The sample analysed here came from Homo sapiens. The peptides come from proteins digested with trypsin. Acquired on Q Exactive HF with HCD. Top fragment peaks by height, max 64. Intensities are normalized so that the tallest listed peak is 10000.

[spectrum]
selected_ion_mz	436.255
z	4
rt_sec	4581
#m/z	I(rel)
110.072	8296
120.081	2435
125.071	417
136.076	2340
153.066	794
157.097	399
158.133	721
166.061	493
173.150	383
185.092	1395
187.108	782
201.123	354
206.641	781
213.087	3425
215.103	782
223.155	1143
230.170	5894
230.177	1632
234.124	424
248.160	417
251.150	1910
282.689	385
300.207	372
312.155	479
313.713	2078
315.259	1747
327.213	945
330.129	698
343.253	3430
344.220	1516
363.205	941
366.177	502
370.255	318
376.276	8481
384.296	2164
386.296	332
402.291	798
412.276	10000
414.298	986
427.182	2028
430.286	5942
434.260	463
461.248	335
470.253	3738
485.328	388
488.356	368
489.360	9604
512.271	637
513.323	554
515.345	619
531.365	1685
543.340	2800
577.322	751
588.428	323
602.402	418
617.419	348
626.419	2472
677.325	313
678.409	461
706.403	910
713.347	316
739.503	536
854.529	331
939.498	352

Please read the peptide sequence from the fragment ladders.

The precursor sits at m/z 436.255 with charge 4+, so the neutral mass is 1740.991 Da.

Series: y; read from: C-terminus; start: water plus a proton (19.018):
y1 376.276: +357.258 = K(+229.16)
y2 489.360: +113.084 = L/I
y3 626.419: +137.059 = H
y4 739.503: +113.084 = L/I
y5 854.529: +115.026 = D
What remains between the final y ion and the whole peptide (MH+)? 887.47 = residues left unassigned

b-ion series, N-terminus onward, starting at 1.007 (a proton):
b1 343.253: +342.246 = L/I with the terminal +229.16
b2 430.286: +87.033 = S
b3 577.322: +147.036 = M(+15.99)

b 577.322 plus y 854.529 differs from the neutral mass plus two protons by 311.15 = residues left unassigned

That gives [TMT6plex]-LSM[Oxidation]<311.15>DLHLK[TMT6plex]; these steps do not settle the rest. Each L may be isoleucine.

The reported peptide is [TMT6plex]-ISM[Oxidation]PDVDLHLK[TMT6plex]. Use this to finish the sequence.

311.15 = PDV (calculated 311.148)
The peptide's calculated mass is 1740.985 Da.

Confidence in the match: very strong, 99%
Annotated peaks: 110.072 -> immonium H; 185.092 -> int PD-CO; 187.108 -> int DV-CO; 213.087 -> int PD; 215.103 -> int DV; 223.155 -> int LH-CO; 230.170 -> intact tag; 251.150 -> int LH; 312.155 -> int PDV; 313.713 -> y3++; 315.259 -> a1; 330.129 -> int DVD; 343.253 -> b1; 366.177 -> int DLH; 370.255 -> y4++; 376.276 -> y1; 402.291 -> a2; 412.276 -> b2-H2O; 427.182 -> int PDVD; 430.286 -> b2; 489.360 -> y2; 513.323 -> b3-CH4SO; 577.322 -> b3; 626.419 -> y3; 677.325 -> int PDVDLH; 739.503 -> y4; 854.529 -> y5; 939.498 -> b7-CH4SO